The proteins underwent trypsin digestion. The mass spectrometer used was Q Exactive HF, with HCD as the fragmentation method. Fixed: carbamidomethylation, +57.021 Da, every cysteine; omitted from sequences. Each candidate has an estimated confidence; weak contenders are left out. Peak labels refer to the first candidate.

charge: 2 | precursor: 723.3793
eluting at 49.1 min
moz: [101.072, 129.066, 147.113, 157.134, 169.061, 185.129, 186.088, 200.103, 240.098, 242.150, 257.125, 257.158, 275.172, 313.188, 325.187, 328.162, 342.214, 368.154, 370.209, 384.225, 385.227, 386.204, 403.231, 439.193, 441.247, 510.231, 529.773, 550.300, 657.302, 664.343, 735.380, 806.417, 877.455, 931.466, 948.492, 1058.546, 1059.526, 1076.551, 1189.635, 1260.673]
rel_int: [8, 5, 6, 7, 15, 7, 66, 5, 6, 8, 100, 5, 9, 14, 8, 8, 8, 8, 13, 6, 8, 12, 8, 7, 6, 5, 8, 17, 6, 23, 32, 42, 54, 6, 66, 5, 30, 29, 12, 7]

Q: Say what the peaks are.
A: 147.113 y1; 275.172 y2; 403.231 y3; 550.300 y4; 664.343 y5; 735.380 y6; 806.417 y7; 877.455 y8; 948.492 y9; 1076.551 y10; 1189.635 y11; 1260.673 y12; 186.088 b2; 257.125 b3; 370.209 b4; 386.204 y3-NH3; 931.466 y9-NH3; 1059.526 y10-NH3; 169.061 b2-NH3; 240.098 b3-NH3; 342.214 a4; 157.134 internal-AL-CO; 185.129 internal-AL; 200.103 internal-QA; 242.150 internal-LQ; 313.188 internal-QAL; 328.162 internal-AAAN; 384.225 internal-ALQA; 441.247 internal-QALQ; 101.072 Q immonium

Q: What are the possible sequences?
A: GQALQAAAANFQQK
Estimated confidence: 99%

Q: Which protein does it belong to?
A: Putative lipoprotein (PBR_1047, D8DSW6), residues 81 to 94.